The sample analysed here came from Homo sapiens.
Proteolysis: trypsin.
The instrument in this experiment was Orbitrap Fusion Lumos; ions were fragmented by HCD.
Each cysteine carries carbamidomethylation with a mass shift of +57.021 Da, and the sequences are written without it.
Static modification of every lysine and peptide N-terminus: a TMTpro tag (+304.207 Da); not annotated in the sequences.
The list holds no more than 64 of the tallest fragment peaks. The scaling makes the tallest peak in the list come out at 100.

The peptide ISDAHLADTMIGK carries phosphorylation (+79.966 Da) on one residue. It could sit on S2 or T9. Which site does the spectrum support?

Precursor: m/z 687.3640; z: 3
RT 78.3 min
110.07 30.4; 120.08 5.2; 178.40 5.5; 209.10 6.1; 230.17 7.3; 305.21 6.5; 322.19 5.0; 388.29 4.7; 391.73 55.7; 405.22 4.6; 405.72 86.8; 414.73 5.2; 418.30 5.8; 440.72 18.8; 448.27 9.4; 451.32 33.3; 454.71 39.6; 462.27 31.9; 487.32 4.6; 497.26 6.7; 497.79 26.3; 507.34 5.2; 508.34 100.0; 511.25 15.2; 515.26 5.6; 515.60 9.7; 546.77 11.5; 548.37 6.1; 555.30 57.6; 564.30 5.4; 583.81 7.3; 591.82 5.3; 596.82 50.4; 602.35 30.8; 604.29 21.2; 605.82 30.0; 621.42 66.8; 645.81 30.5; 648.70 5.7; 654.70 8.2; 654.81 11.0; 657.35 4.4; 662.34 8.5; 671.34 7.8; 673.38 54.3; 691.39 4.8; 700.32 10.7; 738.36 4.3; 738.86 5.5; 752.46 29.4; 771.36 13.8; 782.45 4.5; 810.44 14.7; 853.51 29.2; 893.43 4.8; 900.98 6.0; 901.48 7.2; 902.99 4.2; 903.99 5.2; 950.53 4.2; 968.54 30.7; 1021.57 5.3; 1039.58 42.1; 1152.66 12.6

S2 is the modified position, so the peptide reads IS[Phospho]DAHLADTMIGK. Ion(s) b5++ at 454.71, y6+ at 968.54 and y7+ at 1039.58: match for S2, no match for T9.

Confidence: 99%
Assigned peaks: 110.07 -> immonium H | 209.10 -> internal AH | 305.21 -> tag ion | 322.19 -> internal AHL | 405.72 -> b5-H3PO4++ | 418.30 -> b1+ | 451.32 -> y1+ | 454.71 -> b5++ | 462.27 -> b6-H3PO4++ | 487.32 -> b2-H3PO4+ | 497.79 -> b7-H3PO4++ | 508.34 -> y2+ | 511.25 -> b6++ | 546.77 -> b7++ | 555.30 -> b8-H3PO4++ | 602.35 -> b3-H3PO4+ | 604.29 -> b8++ | 605.82 -> b9-H3PO4++ | 621.42 -> y3+ | 645.81 -> b9-H2O++ | 654.70 -> parent-H3PO4+++ | 654.81 -> b9++ | 671.34 -> b10-H3PO4++ | 673.38 -> b4-H3PO4+ | 700.32 -> b3+ | 752.46 -> y4+ | 771.36 -> b4+ | 810.44 -> b5-H3PO4+ | 853.51 -> y5+ | 950.53 -> y6-H2O+ | 968.54 -> y6+ | 1021.57 -> y7-H2O+ | 1039.58 -> y7+ | 1152.66 -> y8+